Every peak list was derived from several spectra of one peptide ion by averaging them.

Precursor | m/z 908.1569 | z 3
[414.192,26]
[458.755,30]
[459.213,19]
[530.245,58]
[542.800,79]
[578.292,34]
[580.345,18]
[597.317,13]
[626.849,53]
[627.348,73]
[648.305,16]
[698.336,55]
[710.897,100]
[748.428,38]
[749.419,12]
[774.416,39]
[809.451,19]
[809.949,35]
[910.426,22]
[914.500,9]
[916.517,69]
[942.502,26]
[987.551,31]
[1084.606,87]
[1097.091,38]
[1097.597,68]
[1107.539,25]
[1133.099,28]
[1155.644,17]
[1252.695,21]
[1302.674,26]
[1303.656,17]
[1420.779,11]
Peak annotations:
580.345,y6
748.428,y8 +PA
916.517,y10 +PA
458.755,y10²⁺
987.551,y11 +A
1084.606,y12 +P
542.800,y12²⁺
1155.644,y13 +A
1252.695,y14 +P
626.849,y14²⁺
1420.779,y16 +PA
710.897,y16²⁺
1097.091,y24²⁺
459.213,b6
530.245,b7 +A
698.336,b9 +PA
910.426,b11 +PD
1302.674,b15
627.348,y14²⁺ isotope
749.419,y8 isotope
1097.597,y24²⁺ isotope
1303.656,b15 isotope
Proposed peptide: SASAAAAPAPDPVPVPAPAPAPAPAPAAPPK
Posterior probability: 0.90
Modified residues: none | Theoretical neutral mass: 2721.4490 Da | Order not shown by the fragments: S1-A6, P8-A9, P10-D11, P12-V15, P16-A17, P22-A23, P24-A25, P26-K31

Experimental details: Species: Zea mays. Fragmentation: CID.